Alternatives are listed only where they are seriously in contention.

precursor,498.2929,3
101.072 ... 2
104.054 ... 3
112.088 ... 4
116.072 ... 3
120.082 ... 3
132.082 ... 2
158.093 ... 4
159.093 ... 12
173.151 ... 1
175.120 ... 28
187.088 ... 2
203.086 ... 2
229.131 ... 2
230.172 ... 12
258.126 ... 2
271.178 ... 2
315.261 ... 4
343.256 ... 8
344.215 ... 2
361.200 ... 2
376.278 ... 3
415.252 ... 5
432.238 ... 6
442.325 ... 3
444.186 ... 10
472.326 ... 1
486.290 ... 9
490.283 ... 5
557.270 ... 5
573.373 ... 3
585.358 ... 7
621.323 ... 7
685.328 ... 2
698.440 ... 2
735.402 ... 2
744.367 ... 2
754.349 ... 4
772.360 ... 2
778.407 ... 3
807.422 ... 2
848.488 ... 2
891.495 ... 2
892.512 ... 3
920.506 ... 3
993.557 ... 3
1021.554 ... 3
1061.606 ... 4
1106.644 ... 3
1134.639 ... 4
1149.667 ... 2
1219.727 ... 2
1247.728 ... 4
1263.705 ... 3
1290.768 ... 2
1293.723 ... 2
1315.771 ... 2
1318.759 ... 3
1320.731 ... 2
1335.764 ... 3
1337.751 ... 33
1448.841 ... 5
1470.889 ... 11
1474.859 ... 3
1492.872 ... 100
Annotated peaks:
y1	175.12
y4	472.33
y5	573.37
y11	1149.67
b1	344.22
b2	415.25
b3	486.29
b4	585.36
b5	698.44
b7	920.51
b8	1021.55
b9	1134.64
b10	1247.73
b11	1318.76
y1-17	158.09
y2-17	229.13
y7-17	778.41
y8-17	891.50
y10-17	1061.61
a7	892.51
a8	993.56
a9	1106.64
a10	1219.73
a11	1290.77
precursor	1492.87
Imm-R-17	112.09
tag ion	230.17
Top hit: (+229.16)-NAAVLAETLIAR with a sodium ion in place of a proton (+21.982 Da) (unlocalised) (very likely, 90%)
Source protein: Serine hydroxymethyltransferase (glyA, Q0K7W0)
Species: Cupriavidus necator
Observed mass: 1491.857 Da

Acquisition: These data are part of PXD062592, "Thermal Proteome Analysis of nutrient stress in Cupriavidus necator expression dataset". The sample under study is from Cupriavidus necator H16. Sample conditions: strain: H16; material: cells. Proteolysis was carried out with trypsin. The mass spectrometer was Q Exactive. Note that fragments of known charge are reported as if singly charged.